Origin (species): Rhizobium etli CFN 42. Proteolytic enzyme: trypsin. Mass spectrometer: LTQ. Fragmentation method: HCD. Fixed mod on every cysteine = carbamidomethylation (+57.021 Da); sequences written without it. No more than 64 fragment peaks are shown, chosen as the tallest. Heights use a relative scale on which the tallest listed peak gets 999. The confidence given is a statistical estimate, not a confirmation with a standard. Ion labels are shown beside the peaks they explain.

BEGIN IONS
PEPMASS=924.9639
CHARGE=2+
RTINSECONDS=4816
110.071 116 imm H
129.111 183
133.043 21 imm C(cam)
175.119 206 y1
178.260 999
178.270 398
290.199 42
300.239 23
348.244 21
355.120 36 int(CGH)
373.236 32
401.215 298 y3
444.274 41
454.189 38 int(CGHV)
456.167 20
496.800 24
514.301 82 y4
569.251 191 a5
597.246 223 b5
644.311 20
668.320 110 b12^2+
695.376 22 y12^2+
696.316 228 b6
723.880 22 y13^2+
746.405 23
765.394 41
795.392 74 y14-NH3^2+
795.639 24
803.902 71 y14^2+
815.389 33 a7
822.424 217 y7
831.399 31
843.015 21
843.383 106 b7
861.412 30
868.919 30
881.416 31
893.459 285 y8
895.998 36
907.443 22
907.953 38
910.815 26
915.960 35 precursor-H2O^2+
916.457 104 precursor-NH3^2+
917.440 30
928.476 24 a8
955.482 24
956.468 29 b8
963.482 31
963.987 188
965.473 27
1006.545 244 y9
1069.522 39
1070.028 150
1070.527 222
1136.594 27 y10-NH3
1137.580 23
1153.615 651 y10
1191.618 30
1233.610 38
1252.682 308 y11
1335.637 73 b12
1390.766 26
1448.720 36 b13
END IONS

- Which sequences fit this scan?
  1) LECGHVFLAGNHLPER | very high, 99%

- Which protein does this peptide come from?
  Hypothetical conserved protein (RHE_CH03145, Q2K5H5), residues 19 to 34.

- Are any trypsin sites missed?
  No missed cleavages.

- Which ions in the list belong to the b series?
  b5, b6, b7, b8, b12 and b13.